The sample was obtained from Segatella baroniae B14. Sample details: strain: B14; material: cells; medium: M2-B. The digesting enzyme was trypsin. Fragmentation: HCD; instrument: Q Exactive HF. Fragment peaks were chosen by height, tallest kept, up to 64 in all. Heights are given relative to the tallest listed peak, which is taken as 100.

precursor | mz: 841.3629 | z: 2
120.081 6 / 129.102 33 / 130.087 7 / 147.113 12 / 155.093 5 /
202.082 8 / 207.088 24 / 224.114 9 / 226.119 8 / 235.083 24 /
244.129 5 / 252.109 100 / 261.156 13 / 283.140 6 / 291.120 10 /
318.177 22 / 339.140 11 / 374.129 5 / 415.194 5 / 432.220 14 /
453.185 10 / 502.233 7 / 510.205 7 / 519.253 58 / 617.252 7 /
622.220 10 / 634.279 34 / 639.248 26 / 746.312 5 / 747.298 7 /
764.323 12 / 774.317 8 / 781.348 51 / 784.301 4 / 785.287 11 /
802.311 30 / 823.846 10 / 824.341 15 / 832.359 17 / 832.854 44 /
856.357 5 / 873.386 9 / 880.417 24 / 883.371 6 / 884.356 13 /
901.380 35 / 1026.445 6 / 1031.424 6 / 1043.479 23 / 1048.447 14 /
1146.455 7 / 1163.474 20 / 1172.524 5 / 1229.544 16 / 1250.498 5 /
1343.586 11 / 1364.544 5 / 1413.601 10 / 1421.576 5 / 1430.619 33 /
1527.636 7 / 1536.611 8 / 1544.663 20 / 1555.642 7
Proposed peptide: HNSNGEYVFDSNGNK [firm]
Chemical formula: C70H100N22O27 | Precursor mass error: -0.9 ppm | Backbone bonds with an ion: 14 of 14
Assignments: 120.081 = imm(F), 129.102 = y1-H2O, 130.087 = y1-NH3, 147.113 = y1, 202.082 = int NS, 224.114 = a2, 235.083 = b2-NH3, 244.129 = y2-NH3, 252.109 = b2, 261.156 = y2, 318.177 = y3, 339.140 = b3, 374.129 = int DSNG, 415.194 = y4-NH3, 432.220 = y4, 453.185 = b4, 510.205 = b5, 519.253 = y5, 617.252 = y6-NH3, 622.220 = b6-NH3, 634.279 = y6, 639.248 = b6, 764.323 = y7-NH3, 774.317 = a7, 781.348 = y7, 784.301 = b7-H2O, 785.287 = b7-NH3, 802.311 = b7, 832.359 = precursor-H2O^2+, 832.854 = precursor-NH3^2+, 873.386 = a8, 880.417 = y8, 883.371 = b8-H2O, 884.356 = b8-NH3, 901.380 = b8, 1026.445 = y9-NH3, 1031.424 = b9-NH3, 1043.479 = y9, 1048.447 = b9, 1146.455 = b10-NH3, 1163.474 = b10, 1172.524 = y10, 1229.544 = y11, 1250.498 = b11, 1343.586 = y12, 1364.544 = b12, 1413.601 = y13-NH3, 1421.576 = b13, 1430.619 = y13, 1527.636 = y14-NH3, 1544.663 = y14